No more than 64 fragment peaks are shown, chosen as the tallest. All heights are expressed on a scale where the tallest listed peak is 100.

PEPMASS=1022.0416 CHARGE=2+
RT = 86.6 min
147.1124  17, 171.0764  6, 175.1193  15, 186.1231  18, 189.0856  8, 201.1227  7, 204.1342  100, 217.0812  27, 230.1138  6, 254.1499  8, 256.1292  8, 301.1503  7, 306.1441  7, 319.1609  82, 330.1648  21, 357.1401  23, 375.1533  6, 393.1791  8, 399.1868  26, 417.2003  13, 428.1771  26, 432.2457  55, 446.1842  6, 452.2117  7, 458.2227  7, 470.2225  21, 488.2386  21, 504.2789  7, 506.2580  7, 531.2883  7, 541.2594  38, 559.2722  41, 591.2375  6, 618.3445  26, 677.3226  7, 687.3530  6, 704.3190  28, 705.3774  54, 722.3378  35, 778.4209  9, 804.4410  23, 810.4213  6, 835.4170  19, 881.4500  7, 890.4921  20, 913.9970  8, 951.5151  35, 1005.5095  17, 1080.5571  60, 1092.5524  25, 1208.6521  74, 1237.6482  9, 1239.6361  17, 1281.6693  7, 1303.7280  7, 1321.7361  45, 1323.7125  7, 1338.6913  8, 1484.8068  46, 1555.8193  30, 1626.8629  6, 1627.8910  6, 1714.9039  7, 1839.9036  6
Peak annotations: [(147.1124, "y1 +K"), (204.1342, "y2 +G"), (319.1609, "y3 +D"), (432.2457, "y4 +L"), (618.3445, "y6 +SV"), (705.3774, "y7 +S"), (804.4410, "y8 +V"), (951.5151, "y9 +F"), (1080.5571, "y10 +E"), (1208.6521, "y11 +K"), (1321.7361, "y12 +I"), (1484.8068, "y13 +Y"), (1555.8193, "y14 +A"), (778.4209, "y14++"), (1626.8629, "y15 +A"), (913.9970, "y17++ +LS"), (217.0812, "b2 +TD"), (330.1648, "b3 +L"), (417.2003, "b4 +S"), (488.2386, "b5 +A"), (559.2722, "b6 +A"), (722.3378, "b7 +Y"), (835.4170, "b8 +I"), (1092.5524, "b10 +KE"), (1239.6361, "b11 +F"), (1338.6913, "b12 +V"), (186.1231, "y2-H2O"), (301.1503, "y3-H2O"), (1303.7280, "y12-H2O"), (399.1868, "b4-H2O"), (470.2225, "b5-H2O"), (541.2594, "b6-H2O"), (704.3190, "b7-H2O"), (189.0856, "a2"), (201.1227, "internal LS"), (230.1138, "internal SAA"), (306.1441, "internal AAY"), (393.1791, "internal SAAY"), (504.2789, "internal KEFV")]
Candidates, best first: {"TDLSAAYIKEFVSSVLDGK": "high"}
Chemical formula: C92H147N21O31; Intensity explained: 82%; Bonds covered: 16 of 18; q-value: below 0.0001; Protein match: Protein disulfide-isomerase (DPMN_032325, A0A9D4M3R1); Organism: Dreissena polymorpha; Measured neutral mass: 2042.069 Da

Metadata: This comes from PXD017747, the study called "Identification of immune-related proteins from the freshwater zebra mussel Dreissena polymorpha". The sample analysed here came from Dreissena polymorpha. Hemolymph centrifuged into hemocytes (Tri-reagent extraction) and plasma (acetone precipitation); short SDS-PAGE migration, single band, trypsin digestion; nanoLC C18 90 min gradient, Q Exactive HF data-dependent Top20, spectral counting. Protease for the digest: trypsin. What were the spectra measured on? Q Exactive HF.